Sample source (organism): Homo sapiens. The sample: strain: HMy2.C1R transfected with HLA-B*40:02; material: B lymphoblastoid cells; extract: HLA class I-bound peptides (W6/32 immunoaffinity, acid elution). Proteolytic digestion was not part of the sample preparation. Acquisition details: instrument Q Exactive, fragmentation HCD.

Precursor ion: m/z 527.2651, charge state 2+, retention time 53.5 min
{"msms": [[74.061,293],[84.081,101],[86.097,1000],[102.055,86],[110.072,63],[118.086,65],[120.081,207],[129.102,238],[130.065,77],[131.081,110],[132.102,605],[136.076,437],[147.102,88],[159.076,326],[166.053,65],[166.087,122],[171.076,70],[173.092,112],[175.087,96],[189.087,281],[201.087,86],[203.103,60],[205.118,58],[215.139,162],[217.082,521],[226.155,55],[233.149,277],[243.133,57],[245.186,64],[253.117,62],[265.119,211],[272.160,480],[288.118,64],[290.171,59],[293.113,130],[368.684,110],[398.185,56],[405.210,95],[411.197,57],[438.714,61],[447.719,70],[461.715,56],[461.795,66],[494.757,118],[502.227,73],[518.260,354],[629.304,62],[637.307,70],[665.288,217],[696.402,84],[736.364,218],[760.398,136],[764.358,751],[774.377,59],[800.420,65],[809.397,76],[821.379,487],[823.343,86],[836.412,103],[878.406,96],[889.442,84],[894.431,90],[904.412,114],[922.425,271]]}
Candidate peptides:
1. TERDYVGTL 0.99
PTMs: none; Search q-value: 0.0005
Fragment ions: 86.10 Imm-L/I; 764.36 b6; 132.10 y1; 821.38 b7; 272.16 y3-18; 136.08 Imm-Y; 518.26 p-18(2+); 159.08 internal GT; 74.06 a1; 233.15 y2; 922.43 b8; 736.36 a6; 665.29 b5; 215.14 y2-18; 904.41 b8-18; 131.08 internal GT-28; 894.43 a8; 102.06 Imm-E; 502.23 b4; 203.10 a2; 290.17 y3; 411.20 b7(2+); 461.72 b8(2+)